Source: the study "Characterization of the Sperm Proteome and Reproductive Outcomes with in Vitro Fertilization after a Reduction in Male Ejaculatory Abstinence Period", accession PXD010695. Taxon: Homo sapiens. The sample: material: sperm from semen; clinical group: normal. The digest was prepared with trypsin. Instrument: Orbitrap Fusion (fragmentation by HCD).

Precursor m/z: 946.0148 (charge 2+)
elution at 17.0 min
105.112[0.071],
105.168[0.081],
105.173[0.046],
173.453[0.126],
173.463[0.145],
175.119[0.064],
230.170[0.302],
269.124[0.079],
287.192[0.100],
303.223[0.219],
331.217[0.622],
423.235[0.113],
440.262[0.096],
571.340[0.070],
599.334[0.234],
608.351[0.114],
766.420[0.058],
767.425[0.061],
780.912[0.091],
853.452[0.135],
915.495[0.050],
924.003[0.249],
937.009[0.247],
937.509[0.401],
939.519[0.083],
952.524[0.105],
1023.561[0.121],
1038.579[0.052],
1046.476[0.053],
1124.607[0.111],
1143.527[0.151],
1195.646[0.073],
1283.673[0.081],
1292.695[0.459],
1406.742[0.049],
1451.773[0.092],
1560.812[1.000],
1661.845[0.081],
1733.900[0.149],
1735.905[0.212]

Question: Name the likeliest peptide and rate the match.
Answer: [TMT6plex]-TPGNPATAVSGTPAPPAR
P(correct): 99%

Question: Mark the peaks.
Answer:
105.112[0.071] unknown,
105.168[0.081] unknown,
105.173[0.046] unknown,
173.453[0.126] unknown,
173.463[0.145] unknown,
175.119[0.064] y1,
230.170[0.302] cleaved tag,
269.124[0.079] internal PGN,
287.192[0.100] unknown,
303.223[0.219] a1,
331.217[0.622] b1,
423.235[0.113] y4-17,
440.262[0.096] y4,
571.340[0.070] a4,
599.334[0.234] b4,
608.351[0.114] y6,
766.420[0.058] y8,
767.425[0.061] b6,
780.912[0.091] y17(2+),
853.452[0.135] y9,
915.495[0.050] unknown,
924.003[0.249] unknown,
937.009[0.247] parent-18(2+),
937.509[0.401] parent-17(2+),
939.519[0.083] unknown,
952.524[0.105] y10,
1023.561[0.121] y11,
1038.579[0.052] b9,
1046.476[0.053] unknown,
1124.607[0.111] y12,
1143.527[0.151] unknown,
1195.646[0.073] y13,
1283.673[0.081] b12,
1292.695[0.459] y14,
1406.742[0.049] y15,
1451.773[0.092] b14,
1560.812[1.000] y17,
1661.845[0.081] unknown,
1733.900[0.149] unknown,
1735.905[0.212] unknown

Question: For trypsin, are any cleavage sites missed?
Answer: Missed cleavages: none.

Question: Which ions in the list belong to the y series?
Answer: y1, y4, y6, y8, y9, y10, y11, y12, y13, y14, y15 and y17.

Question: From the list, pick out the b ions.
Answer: b1, b4, b6, b9, b12 and b14.

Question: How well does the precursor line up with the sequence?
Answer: Error -0.6 ppm vs. calculated m/z 946.0154.